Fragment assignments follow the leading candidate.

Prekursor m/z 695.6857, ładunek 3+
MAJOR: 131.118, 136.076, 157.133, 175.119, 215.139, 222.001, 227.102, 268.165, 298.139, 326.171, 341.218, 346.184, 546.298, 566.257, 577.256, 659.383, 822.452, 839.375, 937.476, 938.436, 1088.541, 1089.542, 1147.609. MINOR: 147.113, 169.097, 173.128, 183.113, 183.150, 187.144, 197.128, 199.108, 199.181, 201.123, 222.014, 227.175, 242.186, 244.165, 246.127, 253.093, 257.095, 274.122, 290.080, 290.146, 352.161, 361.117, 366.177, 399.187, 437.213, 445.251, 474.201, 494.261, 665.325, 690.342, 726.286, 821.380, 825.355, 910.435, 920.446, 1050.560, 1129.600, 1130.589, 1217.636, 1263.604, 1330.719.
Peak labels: y10 at 1147.609, y5 at 546.298, y7 at 822.452, y1 at 175.119, y8 at 937.476, y6 at 659.383, b8 at 938.436, Y immonium at 136.076, b7 at 839.375, y3 at 346.184, internal PLD at 326.171, y4 at 445.251, b2 at 274.122, b4 at 474.201, internal C[+57.0215]EA at 361.117, b11 at 1263.604, internal DHV at 352.161, internal AIDH at 437.213, y9 at 1050.560, a2 at 246.127, y10-H2O at 1129.600, internal IDH at 366.177, y10-NH3 at 1130.589
Candidate: LC[+57.0215]EAIDHVPLDYLTVGNR [confident]
Modifications: carbamidomethylation on C2
Precursor mass error: -0.4 ppm
Matched intensity: 43%
Cleavages seen: 12 of 17
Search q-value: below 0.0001
Precursor neutral mass: 2084.035 Da
Order taken from the database: L1-C2, E3-A4, I5-H7, G16-N17

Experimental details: Sample organism: Cajanus cajan. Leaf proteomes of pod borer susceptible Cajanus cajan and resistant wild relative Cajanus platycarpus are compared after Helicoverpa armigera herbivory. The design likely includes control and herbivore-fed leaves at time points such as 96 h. Sample details: material: leaf. The proteins had been digested by trypsin. Run on Q Exactive HF.